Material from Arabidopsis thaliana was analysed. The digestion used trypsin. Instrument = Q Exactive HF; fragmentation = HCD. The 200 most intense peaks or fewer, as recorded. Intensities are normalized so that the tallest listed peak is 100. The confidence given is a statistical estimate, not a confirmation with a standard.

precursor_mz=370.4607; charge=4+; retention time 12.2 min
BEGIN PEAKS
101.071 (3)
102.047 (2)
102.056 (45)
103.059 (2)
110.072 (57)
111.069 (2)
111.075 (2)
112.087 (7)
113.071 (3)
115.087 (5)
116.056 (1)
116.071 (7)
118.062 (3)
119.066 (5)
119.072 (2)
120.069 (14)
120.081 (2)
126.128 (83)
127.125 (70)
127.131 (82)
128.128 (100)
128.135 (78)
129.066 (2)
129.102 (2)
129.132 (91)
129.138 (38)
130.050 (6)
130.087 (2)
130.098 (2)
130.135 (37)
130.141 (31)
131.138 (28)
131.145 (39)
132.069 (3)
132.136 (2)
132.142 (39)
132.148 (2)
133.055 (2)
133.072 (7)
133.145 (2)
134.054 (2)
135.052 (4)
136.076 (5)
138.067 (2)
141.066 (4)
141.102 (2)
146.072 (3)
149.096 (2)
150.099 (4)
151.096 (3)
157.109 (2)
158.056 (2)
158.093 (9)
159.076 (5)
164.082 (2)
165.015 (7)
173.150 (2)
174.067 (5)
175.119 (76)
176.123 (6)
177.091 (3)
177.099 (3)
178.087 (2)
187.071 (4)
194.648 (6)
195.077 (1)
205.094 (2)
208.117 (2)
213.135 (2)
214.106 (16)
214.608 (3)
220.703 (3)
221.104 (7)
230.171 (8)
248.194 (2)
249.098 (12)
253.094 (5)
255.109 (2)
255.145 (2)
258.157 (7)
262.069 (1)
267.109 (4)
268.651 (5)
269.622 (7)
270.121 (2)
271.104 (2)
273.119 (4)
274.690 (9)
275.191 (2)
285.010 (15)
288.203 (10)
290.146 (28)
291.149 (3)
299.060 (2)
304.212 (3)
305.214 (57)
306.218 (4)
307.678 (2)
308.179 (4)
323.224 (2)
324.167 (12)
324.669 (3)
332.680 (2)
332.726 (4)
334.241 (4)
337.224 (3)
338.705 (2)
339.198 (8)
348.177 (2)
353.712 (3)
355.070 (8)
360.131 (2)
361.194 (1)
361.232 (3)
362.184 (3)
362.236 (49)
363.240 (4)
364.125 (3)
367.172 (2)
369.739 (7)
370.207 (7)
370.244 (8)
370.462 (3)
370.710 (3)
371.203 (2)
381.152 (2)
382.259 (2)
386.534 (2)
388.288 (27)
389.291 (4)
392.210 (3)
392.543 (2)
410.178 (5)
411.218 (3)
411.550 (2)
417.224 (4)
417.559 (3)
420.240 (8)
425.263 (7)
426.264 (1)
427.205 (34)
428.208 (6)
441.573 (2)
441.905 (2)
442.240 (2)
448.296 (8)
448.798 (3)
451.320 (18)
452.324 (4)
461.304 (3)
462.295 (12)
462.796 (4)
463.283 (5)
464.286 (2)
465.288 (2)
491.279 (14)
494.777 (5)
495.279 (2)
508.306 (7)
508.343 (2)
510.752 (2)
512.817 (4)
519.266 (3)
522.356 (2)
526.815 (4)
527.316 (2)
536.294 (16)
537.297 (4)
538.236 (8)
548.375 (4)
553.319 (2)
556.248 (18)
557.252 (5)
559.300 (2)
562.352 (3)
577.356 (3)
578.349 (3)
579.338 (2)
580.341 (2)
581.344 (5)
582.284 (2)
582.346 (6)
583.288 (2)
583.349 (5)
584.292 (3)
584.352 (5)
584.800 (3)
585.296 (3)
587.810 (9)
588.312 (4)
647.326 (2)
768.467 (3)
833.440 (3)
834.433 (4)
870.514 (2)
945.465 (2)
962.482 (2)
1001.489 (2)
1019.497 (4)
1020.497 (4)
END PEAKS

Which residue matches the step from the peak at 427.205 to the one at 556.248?
The gap amounts to 129.043; the matching residue is glutamate (E) at residue mass 129.043.

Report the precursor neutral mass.
Mass (neutral) 1477.814 Da, computed as (m/z − 1.00728) × 4.

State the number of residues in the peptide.
Residues: 7.

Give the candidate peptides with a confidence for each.
[TMTpro]-GEK[TMTpro]EHDR
Probability: 99%

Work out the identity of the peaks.
128.128 = tag reporter, 129.132 = tag reporter, 126.128 = tag reporter, 127.131 = tag reporter, 128.135 = tag reporter, 175.119 = y1, 127.125 = tag reporter, 110.072 = immonium H, 305.214 = cleaved tag, 362.236 = b1, 102.056 = immonium E, 131.145 = tag reporter, 132.142 = tag reporter, 129.138 = tag reporter, 130.135 = tag reporter, 427.205 = y3, 130.141 = tag reporter, 131.138 = tag reporter, 290.146 = y2, 556.248 = y4, 214.106 = y3²⁺, 491.279 = b2, 462.295 = b3²⁺, 249.098 = EH-H2O internal, 158.093 = y1-NH3, 538.236 = y4-H2O, 112.087 = immonium R-NH3, 269.622 = y4-H2O²⁺, 428.208 = y3 isotope, 176.123 = y1 isotope, 463.283 = a2, 494.777 = y5²⁺, 253.094 = HD internal, 410.178 = y3-NH3, 557.252 = y4 isotope, 462.796 = b3²⁺ isotope, 273.119 = y2-NH3, 306.218 = cleaved tag isotope, 334.241 = a1, 267.109 = EH internal, 363.240 = b1 isotope, 526.815 = b4²⁺, 370.710 = precursor⁴⁺ isotope, 370.462 = precursor⁴⁺, 214.608 = y3²⁺ isotope, 562.352 = EK[TMTpro] internal, 291.149 = y2 isotope, 157.109 = y1-H2O, 495.279 = y5²⁺ isotope, 132.148 = tag reporter, 111.075 = immonium H isotope, 103.059 = immonium E isotope, 133.145 = tag reporter, 270.121 = y4-H2O²⁺ isotope, 527.316 = b4²⁺ isotope, 132.136 = tag reporter, 464.286 = a2 isotope, 559.300 = y6²⁺

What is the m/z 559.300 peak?
m/z 559.300 is due to y6²⁺, that is, the last 6 residues (EKEHDR), charge 2+.

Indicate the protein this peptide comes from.
Peroxidase 42 (PER42, Q9SB81), residues 92 to 98; the same sequence is also encoded elsewhere (other genes: 1).

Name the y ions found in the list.
y1, y2, y3, y4, y5 and y6.

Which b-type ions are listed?
b1, b2, b3 and b4.